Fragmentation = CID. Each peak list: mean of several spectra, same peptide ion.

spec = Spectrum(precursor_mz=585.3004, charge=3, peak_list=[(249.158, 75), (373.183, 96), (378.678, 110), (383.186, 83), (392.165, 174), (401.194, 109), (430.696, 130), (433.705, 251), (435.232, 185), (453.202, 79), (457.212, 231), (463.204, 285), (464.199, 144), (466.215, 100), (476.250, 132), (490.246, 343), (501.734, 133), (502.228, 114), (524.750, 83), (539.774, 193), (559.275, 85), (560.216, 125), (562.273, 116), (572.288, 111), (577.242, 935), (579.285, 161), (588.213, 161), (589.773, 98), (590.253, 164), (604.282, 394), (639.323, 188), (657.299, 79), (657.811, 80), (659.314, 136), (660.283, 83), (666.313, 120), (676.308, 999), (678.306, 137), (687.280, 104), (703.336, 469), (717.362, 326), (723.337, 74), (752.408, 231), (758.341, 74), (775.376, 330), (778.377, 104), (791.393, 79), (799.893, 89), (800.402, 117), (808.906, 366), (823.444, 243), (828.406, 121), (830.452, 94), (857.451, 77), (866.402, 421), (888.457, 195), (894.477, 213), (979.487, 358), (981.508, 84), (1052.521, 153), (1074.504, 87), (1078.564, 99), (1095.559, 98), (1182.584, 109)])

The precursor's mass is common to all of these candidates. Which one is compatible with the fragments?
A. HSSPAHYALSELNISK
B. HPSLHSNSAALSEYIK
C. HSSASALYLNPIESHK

The peptide is HPSLHSNSAALSEYIK (B).

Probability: 0.99
Assignments:
| m/z | ion |
|---|---|
| 401.19 | internal-ALSE |
| 430.70 | b8(2+) |
| 435.23 | b4 |
| 457.21 | b9-H2O(2+) |
| 466.22 | b9(2+) |
| 501.73 | b10(2+) |
| 502.23 | b10(2+) 13C |
| 539.77 | y10-NH3(2+) |
| 572.29 | b5 |
| 579.29 | precursor-H2O(3+) |
| 639.32 | y5 |
| 657.30 | b13-H2O(2+) |
| 657.81 | b13-NH3(2+) |
| 659.31 | b6 |
| 666.31 | b13(2+) |
| 752.41 | y6 |
| 799.89 | y15-H2O(2+) |
| 800.40 | y15-NH3(2+) |
| 808.91 | y15(2+) |
| 823.44 | y7 |
| 894.48 | y8 |
| 981.51 | y9 |
| 1095.56 | y10 |
| 1182.58 | y11 |